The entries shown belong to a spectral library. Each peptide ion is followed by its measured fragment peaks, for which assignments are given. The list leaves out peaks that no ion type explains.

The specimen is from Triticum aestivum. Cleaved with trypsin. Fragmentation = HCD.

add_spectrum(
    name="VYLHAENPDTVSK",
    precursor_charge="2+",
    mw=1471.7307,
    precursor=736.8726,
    ions=[
    (110.07, 100, "imm. H"),
    (129.10, 66, "y1-H2O"),
    (130.09, 29, "y1-NH3"),
    (136.08, 35, "imm. Y"),
    (147.11, 46, "y1"),
    (209.10, 16, "HA internal"),
    (213.09, 8, "PD internal"),
    (216.14, 13, "y2-H2O"),
    (223.16, 7, "LH-CO internal"),
    (234.15, 50, "y2"),
    (235.15, 44, "a2"),
    (251.15, 17, "LH internal"),
    (263.14, 43, "b2"),
    (314.14, 9, "PDT internal"),
    (434.26, 15, "y4"),
    (452.19, 12, "HAEN internal"),
    (485.29, 13, "a4"),
    (513.29, 20, "b4"),
    (549.27, 51, "y10++"),
    (584.32, 14, "b5"),
    (605.80, 8, "y11++"),
    (646.34, 31, "y6"),
    (713.37, 11, "b6"),
    (727.86, 9, "precursor-H2O++"),
    (760.39, 11, "y7"),
    (827.41, 27, "b7"),
    (871.42, 7, "y8-H2O"),
    (889.42, 20, "y8"),
    (960.47, 56, "y9"),
    (1039.50, 7, "b9"),
    (1097.53, 25, "y10"),
    (1122.52, 11, "b10-H2O"),
    (1140.53, 10, "b10"),
    (1210.59, 9, "y11")
]
)
Reliability: 0.99

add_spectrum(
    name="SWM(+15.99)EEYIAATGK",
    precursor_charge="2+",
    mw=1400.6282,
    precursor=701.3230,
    ions=[
    (129.10, 100, "y1-H2O"),
    (130.09, 23, "y1-NH3"),
    (136.08, 33, "imm. Y"),
    (147.11, 44, "y1"),
    (159.09, 17, "imm. W"),
    (204.13, 36, "y2"),
    (246.12, 89, "a2"),
    (274.12, 46, "b2"),
    (277.09, 24, "M(+15.99)E internal"),
    (305.18, 47, "y3"),
    (358.21, 10, "y4-H2O"),
    (376.22, 37, "y4"),
    (406.13, 18, "M(+15.99)EE internal"),
    (421.15, 12, "b3"),
    (447.26, 50, "y5"),
    (560.35, 22, "y6"),
    (723.41, 33, "y7"),
    (852.45, 26, "y8"),
    (981.49, 39, "y9"),
    (1064.53, 27, "y10-CH4SO"),
    (1128.53, 26, "y10")
]
)
Reliability: 0.99

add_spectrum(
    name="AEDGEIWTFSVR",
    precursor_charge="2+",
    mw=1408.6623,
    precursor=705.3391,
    ions=[
    (120.08, 68, "imm. F"),
    (159.09, 16, "imm. W"),
    (173.06, 8, "DG internal"),
    (173.09, 50, "a2"),
    (175.12, 40, "y1"),
    (187.07, 13, "GE internal"),
    (201.09, 42, "b2"),
    (227.07, 9, "ED-H2O internal"),
    (245.08, 8, "ED internal"),
    (284.09, 8, "EDG-H2O internal"),
    (302.10, 26, "EDG internal"),
    (316.11, 13, "b3"),
    (361.22, 11, "y3"),
    (373.14, 8, "b4"),
    (431.14, 6, "EDGE internal"),
    (502.18, 9, "b5"),
    (508.29, 13, "y4"),
    (609.34, 47, "y5"),
    (777.40, 6, "y6-H2O"),
    (778.39, 6, "y6-NH3"),
    (795.42, 100, "y6"),
    (908.50, 57, "y7"),
    (1037.54, 9, "y8"),
    (1094.57, 24, "y9"),
    (1209.59, 38, "y10")
]
)
Reliability: 0.99

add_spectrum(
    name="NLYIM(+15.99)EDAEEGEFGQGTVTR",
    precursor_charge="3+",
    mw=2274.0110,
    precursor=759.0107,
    ions=[
    (120.08, 100, "imm. F"),
    (136.08, 55, "imm. Y"),
    (158.09, 13, "y1-NH3"),
    (173.13, 8, "TV-CO internal"),
    (175.12, 68, "y1"),
    (183.11, 8, "TV-H2O internal"),
    (186.09, 7, "GQ internal"),
    (187.07, 18, "DA internal"),
    (200.14, 24, "a2"),
    (201.09, 10, "AE internal"),
    (201.12, 10, "TV internal"),
    (228.13, 15, "b2"),
    (276.17, 11, "y2"),
    (391.20, 16, "b3"),
    (476.29, 7, "y4"),
    (533.31, 39, "y5"),
    (661.36, 14, "y6"),
    (701.36, 9, "y7-NH3"),
    (718.39, 65, "y7"),
    (848.43, 7, "y8-NH3"),
    (865.46, 44, "y8"),
    (895.40, 8, "b7"),
    (1051.52, 22, "y10"),
    (1180.55, 9, "y11")
]
)
Reliability: 0.99